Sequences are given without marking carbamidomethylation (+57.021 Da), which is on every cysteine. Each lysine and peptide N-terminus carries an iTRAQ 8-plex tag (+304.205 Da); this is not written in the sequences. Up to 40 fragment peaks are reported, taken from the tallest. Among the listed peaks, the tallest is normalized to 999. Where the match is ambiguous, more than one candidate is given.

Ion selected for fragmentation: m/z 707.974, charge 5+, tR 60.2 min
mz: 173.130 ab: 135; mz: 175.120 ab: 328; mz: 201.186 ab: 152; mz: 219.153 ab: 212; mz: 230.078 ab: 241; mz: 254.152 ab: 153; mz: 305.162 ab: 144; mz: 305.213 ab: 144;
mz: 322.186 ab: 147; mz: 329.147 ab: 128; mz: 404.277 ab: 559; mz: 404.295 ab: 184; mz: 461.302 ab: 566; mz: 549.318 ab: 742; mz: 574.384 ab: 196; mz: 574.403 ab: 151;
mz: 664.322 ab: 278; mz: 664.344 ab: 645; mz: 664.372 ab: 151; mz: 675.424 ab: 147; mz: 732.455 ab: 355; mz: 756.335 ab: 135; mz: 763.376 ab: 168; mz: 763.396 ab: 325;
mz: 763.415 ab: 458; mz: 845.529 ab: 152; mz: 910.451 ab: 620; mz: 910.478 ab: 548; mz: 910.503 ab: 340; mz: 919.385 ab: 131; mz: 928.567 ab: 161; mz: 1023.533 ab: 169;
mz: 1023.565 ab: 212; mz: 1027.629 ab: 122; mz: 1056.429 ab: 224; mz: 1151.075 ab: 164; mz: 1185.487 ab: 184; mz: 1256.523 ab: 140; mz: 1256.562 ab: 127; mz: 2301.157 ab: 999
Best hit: VGLTGLTVAEHFRDAEGQDVLLFVDNIFR
Est. probability: 0.99
Alternative assignments: none found
Chemical formula: C153[13C]7H251N42[15N]O47; Cleavages seen: 14 of 28; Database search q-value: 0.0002; Observed mass: 3534.834 Da; Residues the ladder does not order: T7-D19, V20-L21, N26-I27
Fragment assignments:
y1	175.12
y2	322.19
y4	549.32
y5	664.34
y6	763.42
y7	910.48
y8	1023.57
b1	404.28
b2	461.30
b3	574.38
b4	675.42
b5	732.46
b6	845.53
b19	2301.16
b19^2+	1151.08
y2-NH3	305.16
b7-H2O	928.57
b8-H2O	1027.63
DN internal	230.08
VDN internal	329.15
intact tag	305.21

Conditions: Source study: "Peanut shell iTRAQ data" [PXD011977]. Organism(s): Arachis hypogaea. Sample details: run type: fraction series; material: shell; extract: high-pH reversed-phase peptide fraction; itraq channels: mixed treatment conditions. The digesting enzyme was trypsin. MS used: TripleTOF 5600.